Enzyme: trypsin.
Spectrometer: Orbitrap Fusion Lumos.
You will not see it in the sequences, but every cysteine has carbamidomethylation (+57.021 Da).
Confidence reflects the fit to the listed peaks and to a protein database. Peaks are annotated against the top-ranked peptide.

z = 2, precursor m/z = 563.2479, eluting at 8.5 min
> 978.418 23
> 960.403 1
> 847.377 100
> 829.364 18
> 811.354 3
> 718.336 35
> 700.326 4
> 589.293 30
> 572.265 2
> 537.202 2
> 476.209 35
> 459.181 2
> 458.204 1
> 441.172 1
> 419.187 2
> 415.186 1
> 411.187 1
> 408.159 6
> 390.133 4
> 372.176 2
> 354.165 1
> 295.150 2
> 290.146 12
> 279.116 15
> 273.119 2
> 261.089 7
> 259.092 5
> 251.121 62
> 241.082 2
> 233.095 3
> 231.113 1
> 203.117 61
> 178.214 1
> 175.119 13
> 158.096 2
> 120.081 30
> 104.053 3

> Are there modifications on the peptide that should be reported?
No, none.

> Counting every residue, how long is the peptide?
9 residues long.

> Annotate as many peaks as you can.
175.119 y1 +R; 290.146 y2 +D; 419.187 y3 +E; 476.209 y4 +G; 589.293 y5 +L; 295.150 y5++; 718.336 y6 +E; 847.377 y7 +E; 978.418 y8 +M; 279.116 b2 +FM; 408.159 b3 +E; 537.202 b4 +E; 273.119 y2-NH3; 459.181 y4-NH3; 572.265 y5-NH3; 700.326 y6-H2O; 829.364 y7-H2O; 415.186 y7-H2O++; 960.403 y8-H2O; 251.121 a2; 233.095 ME-CO internal; 241.082 EE-H2O internal; 259.092 EE internal; 261.089 ME internal; 354.165 EEL-H2O internal; 372.176 EEL internal; 390.133 MEE internal; 104.053 immonium M; 120.081 immonium F

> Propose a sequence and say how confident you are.
FMEELGEDR (prob. 99%)

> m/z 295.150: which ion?
m/z 295.150 is labelled y5++, which refers to the last 5 residues (LGEDR), charge 2+.

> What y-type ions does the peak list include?
y1, y2, y3, y4, y5, y6, y7 and y8.

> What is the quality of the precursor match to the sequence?
The m/z calculates to 563.2477, so the error is +0.4 ppm.

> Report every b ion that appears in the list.
b2, b3 and b4.